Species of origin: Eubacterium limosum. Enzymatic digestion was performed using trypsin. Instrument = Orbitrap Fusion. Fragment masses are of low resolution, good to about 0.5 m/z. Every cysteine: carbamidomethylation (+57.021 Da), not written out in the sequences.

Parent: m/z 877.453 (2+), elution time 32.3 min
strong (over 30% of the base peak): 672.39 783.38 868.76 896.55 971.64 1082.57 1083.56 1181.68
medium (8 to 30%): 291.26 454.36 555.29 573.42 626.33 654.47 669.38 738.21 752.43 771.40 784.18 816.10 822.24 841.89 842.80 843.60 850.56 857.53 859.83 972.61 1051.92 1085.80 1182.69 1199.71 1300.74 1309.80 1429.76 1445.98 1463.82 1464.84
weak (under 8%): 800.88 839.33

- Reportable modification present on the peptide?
  The answer is no.

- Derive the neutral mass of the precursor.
  Result 1752.891 Da; calc: (m/z − 1.00728) × 2.

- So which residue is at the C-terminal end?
  Lysine, K.

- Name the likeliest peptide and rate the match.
  VLMTQVWLNNTYSGK (99%)

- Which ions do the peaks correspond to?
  {"y3": 291.26, "y4": 454.36, "y6": 669.38, "y7": 783.38, "y8": 896.55, "y9": 1082.57, "y10": 1181.68, "y11": 1309.80, "y13++": 771.40, "b5": 573.42, "b6": 672.39, "b8": 971.64, "b9": 1085.80, "b10": 1199.71, "b11": 1300.74, "b12": 1463.82, "b6-H2O": 654.47, "y5 or b5-H2O": 555.29, "prec-H2O++": 868.76, "y7 M+1": 784.18, "b8 M+1": 972.61, "y9 M+1": 1083.56, "b12 M+1": 1464.84}

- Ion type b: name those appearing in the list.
  b5, b6, b8, b9, b10, b11 and b12.

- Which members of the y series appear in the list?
  y3, y4, y6, y7, y8, y9, y10, y11 and y13.

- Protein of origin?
  DUF1906 domain-containing protein (B2M23_03420, A0AAC9W274), residues 5 to 19.